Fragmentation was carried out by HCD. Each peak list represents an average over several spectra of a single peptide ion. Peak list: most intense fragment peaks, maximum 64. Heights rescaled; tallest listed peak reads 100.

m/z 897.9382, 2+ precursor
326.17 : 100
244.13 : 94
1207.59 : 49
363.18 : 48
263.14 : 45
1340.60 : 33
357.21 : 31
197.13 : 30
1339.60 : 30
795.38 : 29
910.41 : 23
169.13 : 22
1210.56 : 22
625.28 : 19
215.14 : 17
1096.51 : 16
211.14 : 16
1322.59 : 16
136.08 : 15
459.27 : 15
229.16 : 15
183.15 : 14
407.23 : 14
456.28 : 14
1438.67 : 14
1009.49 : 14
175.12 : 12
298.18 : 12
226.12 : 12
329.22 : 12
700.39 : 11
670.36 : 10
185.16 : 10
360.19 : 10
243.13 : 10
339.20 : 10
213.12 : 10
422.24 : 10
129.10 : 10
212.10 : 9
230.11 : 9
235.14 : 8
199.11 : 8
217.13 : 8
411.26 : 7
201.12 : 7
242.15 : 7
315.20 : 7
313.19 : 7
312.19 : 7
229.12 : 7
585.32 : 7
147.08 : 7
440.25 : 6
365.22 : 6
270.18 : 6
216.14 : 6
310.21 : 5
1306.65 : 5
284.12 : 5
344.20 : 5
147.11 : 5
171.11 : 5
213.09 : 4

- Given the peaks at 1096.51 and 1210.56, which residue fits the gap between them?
  Peak-to-peak difference 114.05; matches asparagine (N), residue mass 114.04.

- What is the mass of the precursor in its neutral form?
  1793.862 Da, i.e. (m/z − 1.00728) × 2.

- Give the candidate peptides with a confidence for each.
  SGVLVENSVDGLFN(deam)GMR
Chance of being right: 0.99

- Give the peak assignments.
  [(175.12, "y1"), (363.18, "y3"), (625.28, "y5"), (795.38, "y7"), (910.41, "y8"), (1009.49, "y9"), (1096.51, "y10"), (1210.56, "y11"), (1339.60, "y12"), (1438.67, "y13"), (244.13, "b3"), (357.21, "b4"), (456.28, "b5"), (585.32, "b6"), (1322.59, "y12-NH3"), (226.12, "b3-H2O"), (339.20, "b4-H2O"), (216.14, "a3"), (329.22, "a4"), (270.18, "internal-GVL"), (1340.60, "y12 13C")]

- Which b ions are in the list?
  b3, b4, b5 and b6.

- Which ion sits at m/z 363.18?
  The annotation at m/z 363.18 is y3, which stands for the last 3 residues (GMR), charge 1+.

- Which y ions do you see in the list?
  y1, y3, y5, y7, y8, y9, y10, y11, y12 and y13.